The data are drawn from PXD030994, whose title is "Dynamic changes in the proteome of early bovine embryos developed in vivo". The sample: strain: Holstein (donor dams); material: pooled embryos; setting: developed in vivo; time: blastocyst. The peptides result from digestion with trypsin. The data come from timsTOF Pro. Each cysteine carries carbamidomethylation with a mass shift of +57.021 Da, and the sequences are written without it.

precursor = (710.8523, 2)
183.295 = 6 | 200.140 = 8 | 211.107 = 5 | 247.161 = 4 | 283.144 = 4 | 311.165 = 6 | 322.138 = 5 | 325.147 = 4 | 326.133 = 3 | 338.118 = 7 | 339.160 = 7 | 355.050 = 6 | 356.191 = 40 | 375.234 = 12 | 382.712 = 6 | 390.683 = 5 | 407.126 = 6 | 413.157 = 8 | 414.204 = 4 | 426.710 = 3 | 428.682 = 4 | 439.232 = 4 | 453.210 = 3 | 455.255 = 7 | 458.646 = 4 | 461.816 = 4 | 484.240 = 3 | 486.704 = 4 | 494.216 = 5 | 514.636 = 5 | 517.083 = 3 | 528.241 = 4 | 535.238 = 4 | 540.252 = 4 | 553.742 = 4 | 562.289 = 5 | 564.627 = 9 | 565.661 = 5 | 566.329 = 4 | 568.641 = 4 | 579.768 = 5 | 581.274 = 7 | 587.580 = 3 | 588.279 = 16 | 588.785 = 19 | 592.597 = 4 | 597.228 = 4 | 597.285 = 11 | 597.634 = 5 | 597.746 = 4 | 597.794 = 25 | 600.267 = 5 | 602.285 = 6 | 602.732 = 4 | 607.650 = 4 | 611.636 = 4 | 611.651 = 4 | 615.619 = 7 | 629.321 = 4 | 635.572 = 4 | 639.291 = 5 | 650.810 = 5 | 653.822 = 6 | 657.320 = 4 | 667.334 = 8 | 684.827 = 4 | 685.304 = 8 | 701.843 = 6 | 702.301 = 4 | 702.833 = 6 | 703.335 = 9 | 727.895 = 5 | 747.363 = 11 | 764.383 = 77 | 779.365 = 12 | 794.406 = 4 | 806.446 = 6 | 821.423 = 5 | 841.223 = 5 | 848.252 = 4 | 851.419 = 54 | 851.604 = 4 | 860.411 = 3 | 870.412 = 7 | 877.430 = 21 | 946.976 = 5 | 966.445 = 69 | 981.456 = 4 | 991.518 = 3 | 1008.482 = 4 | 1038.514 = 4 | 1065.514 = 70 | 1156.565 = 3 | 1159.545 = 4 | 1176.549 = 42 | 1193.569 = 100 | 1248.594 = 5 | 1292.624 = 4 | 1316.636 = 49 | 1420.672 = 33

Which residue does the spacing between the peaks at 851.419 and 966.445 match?
It works out to 115.026, which fits aspartate (D) (residue mass 115.027).

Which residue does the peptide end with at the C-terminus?
Arginine [R].

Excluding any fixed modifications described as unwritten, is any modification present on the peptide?
No, none.

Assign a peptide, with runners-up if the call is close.
NIQVDSPYEISR
Confidence: 0.99
Also possible: n/a

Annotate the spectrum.
200.14 (a2), 211.11 (b2-NH3), 339.16 (b3-NH3), 356.19 (b3), 375.23 (y3), 455.26 (b4), 588.28 (y10-H2O^2), 588.79 (y10-NH3^2), 597.29 (y10^2), 629.32 (a6), 653.82 (y11^2), 657.32 (b6), 667.33 (y5), 701.84 (parent-H2O^2), 747.36 (y6-NH3), 764.38 (y6), 851.42 (y7), 966.45 (y8), 1065.51 (y9), 1159.55 (b10), 1176.55 (y10-NH3), 1193.57 (y10)

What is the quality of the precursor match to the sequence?
With a calculated m/z of 710.8570, the error comes to -6.6 ppm.